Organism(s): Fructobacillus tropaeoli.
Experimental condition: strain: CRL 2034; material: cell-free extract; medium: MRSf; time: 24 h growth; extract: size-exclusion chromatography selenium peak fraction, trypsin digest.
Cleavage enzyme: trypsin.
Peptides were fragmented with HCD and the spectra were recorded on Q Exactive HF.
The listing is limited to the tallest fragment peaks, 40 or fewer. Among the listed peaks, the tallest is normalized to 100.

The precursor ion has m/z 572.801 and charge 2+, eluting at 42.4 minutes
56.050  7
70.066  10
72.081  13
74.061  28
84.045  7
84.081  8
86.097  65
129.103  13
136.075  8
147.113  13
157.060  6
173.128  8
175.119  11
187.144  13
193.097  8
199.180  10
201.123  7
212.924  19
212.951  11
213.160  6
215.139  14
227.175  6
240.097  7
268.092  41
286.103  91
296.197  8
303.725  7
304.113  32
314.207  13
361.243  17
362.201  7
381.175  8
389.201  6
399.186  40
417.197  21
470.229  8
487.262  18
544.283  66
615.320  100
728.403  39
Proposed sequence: DSTLIAGPNTR 0.99
Modifications: none | Formula: C47H81N15O18 | Monoisotopic mass: 1143.5884 Da | Protein: Contains 28 RHS repeats (RhsA) (R53137_KAKDMLNK_00832, A0ABM9MUM6) | Taxon: Fructobacillus tropaeoli | Order not fixed by the main ion series: D1-T3, P8-T10
Identified fragments: 615.320 [y6]; 286.103 [b3-H2O]; 544.283 [y5]; 86.097 [Imm-L/I]; 399.186 [b4-H2O]; 728.403 [y7]; 304.113 [b3]; 74.061 [Imm-T]; 417.197 [b4]; 487.262 [y4]; 215.139 [TL internal]; 187.144 [TL-CO internal]; 175.119 [y1]; 70.066 [Imm-P]; 199.180 [LI-CO internal]; 389.201 [a4]; 227.175 [LI internal]